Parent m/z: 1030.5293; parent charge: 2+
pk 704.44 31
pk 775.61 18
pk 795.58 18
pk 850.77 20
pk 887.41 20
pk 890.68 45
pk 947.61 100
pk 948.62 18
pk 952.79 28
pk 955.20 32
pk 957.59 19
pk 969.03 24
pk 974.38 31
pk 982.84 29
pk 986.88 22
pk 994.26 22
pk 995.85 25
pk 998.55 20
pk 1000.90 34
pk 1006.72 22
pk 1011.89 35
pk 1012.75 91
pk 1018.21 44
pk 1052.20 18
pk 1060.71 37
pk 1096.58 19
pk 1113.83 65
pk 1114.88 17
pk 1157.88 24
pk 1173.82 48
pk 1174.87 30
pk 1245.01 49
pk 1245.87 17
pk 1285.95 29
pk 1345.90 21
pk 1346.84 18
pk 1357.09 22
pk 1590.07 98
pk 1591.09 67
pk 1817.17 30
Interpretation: GVWQPFTALLGDAPDTFPK (very high)
Modified residues: none
Chemical formula: C98H142N22O27
Theoretical neutral mass: 2059.0415 Da
Precursor mass error: +1.2 ppm
Matched intensity: 67%
Measured neutral mass: 2059.044 Da
Order not shown by the fragments: G1-V2, W3-Q4, P5-F6, P14-F17, P18-K19
Peaks accounted for: y6 704.44; y7 775.61; y15++ 795.58; y16-H2O++ 850.77; b8 887.41; y8 890.68; y9 947.61; y9 isotope 948.62; y17++ 952.79; b9-H2O 982.84; b9 1000.90; y10 1060.71; b10 1113.83; b10 isotope 1114.88; y11 1173.82; y11 isotope 1174.87; y12 1245.01; y12 isotope 1245.87; b12 1285.95; y13 1345.90; y13 isotope 1346.84; b13 1357.09; y15 1590.07; y15 isotope 1591.09; b17 1817.17

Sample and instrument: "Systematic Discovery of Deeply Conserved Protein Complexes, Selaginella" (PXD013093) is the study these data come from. The analysed material came from Selaginella moellendorffii. Co-fractionation mass spectrometry of a native protein extract from the spike moss Selaginella moellendorffii to discover conserved protein complexes. One extract from green tissue was separated by size exclusion chromatography and by a triple-column ion exchange series, and each fraction was analysed by LC-MS/MS. The peptides result from digestion with trypsin. The data come from Orbitrap Fusion Lumos. The fragment scans are low resolution (about ±0.5 m/z).